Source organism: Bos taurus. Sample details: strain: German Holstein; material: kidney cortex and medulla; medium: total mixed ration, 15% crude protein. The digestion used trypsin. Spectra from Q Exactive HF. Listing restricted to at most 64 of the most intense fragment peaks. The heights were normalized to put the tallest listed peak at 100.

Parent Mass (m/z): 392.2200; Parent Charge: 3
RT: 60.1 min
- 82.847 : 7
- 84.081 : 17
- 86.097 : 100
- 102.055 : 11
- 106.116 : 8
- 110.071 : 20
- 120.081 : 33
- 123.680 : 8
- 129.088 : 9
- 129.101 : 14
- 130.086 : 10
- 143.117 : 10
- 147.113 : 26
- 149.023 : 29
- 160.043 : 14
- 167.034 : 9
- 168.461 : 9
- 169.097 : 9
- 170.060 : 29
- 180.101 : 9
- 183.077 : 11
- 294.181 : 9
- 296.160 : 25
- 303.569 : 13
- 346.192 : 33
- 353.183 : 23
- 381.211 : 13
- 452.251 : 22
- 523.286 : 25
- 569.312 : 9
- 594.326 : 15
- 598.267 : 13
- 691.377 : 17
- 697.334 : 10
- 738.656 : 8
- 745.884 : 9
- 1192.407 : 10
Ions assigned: imm(L/I) (86.097), y7 2+ (346.192), imm(F) (120.081), y1 (147.113), b3-H2O (296.160), y5 (523.286), b4-H2O (353.183), y4 (452.251), y7 (691.377), imm(K-NH3) (84.081), y6 (594.326), y1-H2O (129.101), y3 (381.211), a1 (102.055), b2-H2O (183.077), y1-NH3 (130.086), int(PA) (169.097), y2 (294.181)
Matches:
1) EALGLPAAASFK: 99%
Mods: none
Molecular formula: C54H87N13O16
Monoisotopic mass: 1173.6394 Da
Error: -1.0 ppm
Matched intensity: 64%
Backbone bonds with an ion: 7 of 11
Source protein: Bifunctional purine biosynthesis protein ATIC (ATIC, Q0VCK0)
Protein positions: 255-266
Residues whose order the peaks leave open: E1-L5